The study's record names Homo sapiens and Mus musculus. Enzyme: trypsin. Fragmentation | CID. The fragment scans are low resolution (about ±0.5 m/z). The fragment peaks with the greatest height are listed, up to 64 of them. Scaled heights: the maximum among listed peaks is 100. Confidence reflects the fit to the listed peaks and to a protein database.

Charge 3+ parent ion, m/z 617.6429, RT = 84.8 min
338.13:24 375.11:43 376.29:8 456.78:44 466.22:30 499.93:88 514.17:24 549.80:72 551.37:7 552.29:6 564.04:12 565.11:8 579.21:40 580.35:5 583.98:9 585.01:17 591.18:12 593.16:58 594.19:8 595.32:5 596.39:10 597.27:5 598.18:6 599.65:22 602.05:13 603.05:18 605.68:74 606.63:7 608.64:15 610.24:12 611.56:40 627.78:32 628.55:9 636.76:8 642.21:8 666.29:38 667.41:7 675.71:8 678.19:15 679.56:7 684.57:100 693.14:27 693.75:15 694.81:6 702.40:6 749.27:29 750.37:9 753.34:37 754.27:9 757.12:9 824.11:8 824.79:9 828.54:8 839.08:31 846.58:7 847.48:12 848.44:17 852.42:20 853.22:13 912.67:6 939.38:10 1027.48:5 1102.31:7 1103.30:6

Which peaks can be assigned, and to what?
y2 = 338.13, y3 = 466.22, b7++ = 514.17, b8++ = 549.80, y4 = 579.21, y4 iso1 = 580.35, b9++ = 593.16, p-H2O+++ = 611.56, b10-H2O++ = 627.78, b10++ = 636.76, y5 = 666.29, y5 iso1 = 667.41, b4 = 678.19, b11-H2O++ = 684.57, b11++ = 693.75, b5 = 749.27, b5 iso1 = 750.37, y6 = 753.34, y6 iso1 = 754.27, b13++ = 839.08, y8 = 939.38, b7 = 1027.48

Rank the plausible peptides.
1. [TMT6plex]-STM[Oxidation]LAYDASSIQYR, confident

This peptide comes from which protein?
Gamma-aminobutyric acid receptor subunit beta-2 (GABRB2, P47870, Homo sapiens), residues 429 to 442 (shared; other genes: 1).

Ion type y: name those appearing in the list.
y2, y3, y4, y5, y6 and y8.

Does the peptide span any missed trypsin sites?
The peptide contains none.